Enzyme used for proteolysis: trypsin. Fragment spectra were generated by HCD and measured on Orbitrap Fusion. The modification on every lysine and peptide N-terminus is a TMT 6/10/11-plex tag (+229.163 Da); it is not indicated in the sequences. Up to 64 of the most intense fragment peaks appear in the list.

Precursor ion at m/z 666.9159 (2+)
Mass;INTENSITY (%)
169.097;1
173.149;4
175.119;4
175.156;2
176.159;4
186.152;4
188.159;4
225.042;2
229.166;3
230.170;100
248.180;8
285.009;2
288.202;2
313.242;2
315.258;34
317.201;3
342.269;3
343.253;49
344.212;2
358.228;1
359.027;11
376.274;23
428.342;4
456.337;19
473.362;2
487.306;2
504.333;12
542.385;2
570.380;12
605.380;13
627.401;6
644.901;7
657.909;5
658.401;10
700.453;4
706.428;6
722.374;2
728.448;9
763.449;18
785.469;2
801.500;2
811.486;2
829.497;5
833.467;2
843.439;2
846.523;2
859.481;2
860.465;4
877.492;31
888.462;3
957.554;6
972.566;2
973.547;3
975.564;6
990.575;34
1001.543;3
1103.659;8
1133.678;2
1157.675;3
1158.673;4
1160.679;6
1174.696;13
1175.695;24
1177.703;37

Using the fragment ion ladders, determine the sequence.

The precursor at m/z 666.9159 with charge 2+ has a neutral mass of 1331.817 Da.

y fragments, read from the C-terminus, starting with one water and one proton (19.018):
y1 376.274: +357.256 = K(+229.16)
y2 504.333: +128.059 = Q
y3 605.380: +101.047 = T
y4 706.428: +101.048 = T
y5 763.449: +57.021 = G
y6 877.492: +114.043 = N
y7 990.575: +113.083 = L/I
Gap between the last y ion and the whole peptide (MH+): 342.25 = L/I with the terminal +229.16

Here is the b series, read from the N-terminus and starting from a proton (1.007):
b1 343.253: +342.246 = L/I with the terminal +229.16
b2 456.337: +113.084 = L/I
b3 570.380: +114.043 = N
b4 627.401: +57.021 = G
b5 728.448: +101.047 = T
b6 829.497: +101.049 = T
b7 957.554: +128.057 = Q
MH+ minus water minus the last b ion: 357.26 = K(+229.16)

Peptide matched to the spectrum: IINGTTQK, computed mass 1331.818 Da. The mass differences alone cannot distinguish L from I.

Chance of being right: 99%
Annotated peaks:
m/z 230.170: whole tag
m/z 315.258: a1
m/z 343.253: b1
m/z 376.274: y1
m/z 428.342: a2
m/z 456.337: b2
m/z 487.306: y2-NH3
m/z 504.333: y2
m/z 542.385: a3
m/z 570.380: b3
m/z 605.380: y3
m/z 627.401: b4
m/z 657.909: precursor-H2O++
m/z 658.401: precursor-NH3++
m/z 700.453: a5
m/z 706.428: y4
m/z 728.448: b5
m/z 763.449: y5
m/z 801.500: a6
m/z 811.486: b6-H2O
m/z 829.497: b6
m/z 859.481: y6-H2O
m/z 860.465: y6-NH3
m/z 877.492: y6
m/z 957.554: b7
m/z 972.566: y7-H2O
m/z 973.547: y7-NH3
m/z 990.575: y7